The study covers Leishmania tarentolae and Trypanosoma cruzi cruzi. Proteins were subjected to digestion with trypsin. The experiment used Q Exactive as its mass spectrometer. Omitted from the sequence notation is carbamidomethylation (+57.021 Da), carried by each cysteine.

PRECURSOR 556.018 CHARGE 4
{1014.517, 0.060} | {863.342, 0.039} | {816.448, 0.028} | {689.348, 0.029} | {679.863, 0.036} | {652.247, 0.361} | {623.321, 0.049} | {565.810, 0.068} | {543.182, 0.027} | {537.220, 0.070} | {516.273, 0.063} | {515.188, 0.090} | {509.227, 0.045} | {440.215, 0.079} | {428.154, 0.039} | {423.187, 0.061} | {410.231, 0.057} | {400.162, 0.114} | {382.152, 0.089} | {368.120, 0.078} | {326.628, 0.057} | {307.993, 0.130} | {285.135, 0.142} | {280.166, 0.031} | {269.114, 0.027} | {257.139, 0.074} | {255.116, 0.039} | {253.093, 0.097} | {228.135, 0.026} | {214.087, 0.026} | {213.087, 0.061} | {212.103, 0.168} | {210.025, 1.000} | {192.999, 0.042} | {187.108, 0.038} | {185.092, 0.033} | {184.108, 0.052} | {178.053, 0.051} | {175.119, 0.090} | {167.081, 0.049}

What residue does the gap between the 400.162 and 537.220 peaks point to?
Observed 137.058, residue mass 137.059, matched to histidine (H).

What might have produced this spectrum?
* HFDHDPNLDVPDLNRFNR | firm

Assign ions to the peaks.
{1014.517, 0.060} y8-NH3 | {863.342, 0.039} b7 | {816.448, 0.028} n/a | {689.348, 0.029} y5-NH3 | {679.863, 0.036} y11^2+ | {652.247, 0.361} b5 | {623.321, 0.049} y10^2+ | {565.810, 0.068} y9^2+ | {543.182, 0.027} n/a | {537.220, 0.070} b4 | {516.273, 0.063} y8^2+ | {515.188, 0.090} FDHD internal | {509.227, 0.045} a4 | {440.215, 0.079} DPNL internal | {428.154, 0.039} n/a | {423.187, 0.061} n/a | {410.231, 0.057} y6^2+ | {400.162, 0.114} b3 | {382.152, 0.089} b3-H2O | {368.120, 0.078} DHD internal | {326.628, 0.057} b5^2+ | {307.993, 0.130} n/a | {285.135, 0.142} b2 | {280.166, 0.031} n/a | {269.114, 0.027} b4^2+ | {257.139, 0.074} a2 | {255.116, 0.039} n/a | {253.093, 0.097} n/a | {228.135, 0.026} n/a | {214.087, 0.026} n/a | {213.087, 0.061} n/a | {212.103, 0.168} n/a | {210.025, 1.000} n/a | {192.999, 0.042} n/a | {187.108, 0.038} n/a | {185.092, 0.033} n/a | {184.108, 0.052} n/a | {178.053, 0.051} n/a | {175.119, 0.090} y1 | {167.081, 0.049} n/a

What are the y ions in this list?
y1, y6, y8, y9, y10 and y11.

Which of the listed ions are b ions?
b2, b3, b4, b5 and b7.

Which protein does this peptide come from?
Uncharacterized protein (LtaPh_2409100, A0A640KI98, Leishmania tarentolae), residues 273 to 290.

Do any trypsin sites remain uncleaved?
The missed-cleavage count is 1, with no cut after R15.